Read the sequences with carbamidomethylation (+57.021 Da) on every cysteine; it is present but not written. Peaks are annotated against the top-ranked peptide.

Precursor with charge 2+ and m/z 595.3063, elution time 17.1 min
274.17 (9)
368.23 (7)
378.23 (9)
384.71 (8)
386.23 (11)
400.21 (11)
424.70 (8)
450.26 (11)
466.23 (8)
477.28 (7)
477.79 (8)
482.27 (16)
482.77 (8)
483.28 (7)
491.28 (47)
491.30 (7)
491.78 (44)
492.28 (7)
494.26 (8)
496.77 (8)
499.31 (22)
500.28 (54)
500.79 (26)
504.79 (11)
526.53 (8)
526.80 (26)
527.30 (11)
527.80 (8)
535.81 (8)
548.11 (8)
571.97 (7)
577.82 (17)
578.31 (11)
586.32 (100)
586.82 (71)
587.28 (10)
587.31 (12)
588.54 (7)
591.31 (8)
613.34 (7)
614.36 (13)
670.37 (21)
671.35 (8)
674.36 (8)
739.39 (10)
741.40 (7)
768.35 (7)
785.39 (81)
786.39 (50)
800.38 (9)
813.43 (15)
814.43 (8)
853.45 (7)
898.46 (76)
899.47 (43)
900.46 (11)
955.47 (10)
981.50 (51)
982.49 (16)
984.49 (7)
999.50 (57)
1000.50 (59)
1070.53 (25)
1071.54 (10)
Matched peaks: parent-H2O++ 586.32, b_8+ 785.39, b_9+ 898.46, b_10+ 999.50, b_10++ 500.28, b_10-H2O+ 981.50, b_8+ M+1 786.39, b_9+ M+1 899.47, b_11+ 1070.53, b_5+ 499.31, b_7+ 670.37, b_5-NH3+ 482.27, b_4+ 386.23, b_11+ M+1 1071.54, y_3-H2O+ 274.17, b_7+ M+1 671.35, b_11++ 535.81, y_7-NH3+ 674.36, b_4-H2O+ 368.23, b_6+ 613.34, b_8-NH3+ 768.35
Assignment: KAADLNGDLTAT (prob. 0.99)
Modified residues: none; Chemical formula: C49H84N14O20; Error: -0.5 ppm; Cleavages seen: 8 of 11; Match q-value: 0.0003; Taxon: Homo sapiens; Stretches of unproven order: K1-D4

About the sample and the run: Organism(s): Homo sapiens. Retina homogenised, reduced/alkylated, in-solution digestion with trypsin, chymotrypsin or LysC+AspN; Evosep One C18 (30 samples/day), timsTOF Pro 2, positive mode dda-PASEF. Sample details: material: neural retina; clinical group: healthy (no visual impairment). Digestion: chymotrypsin. Recorded on timsTOF Pro 2. Low-resolution MS/MS; allow 0.5 m/z on fragment masses.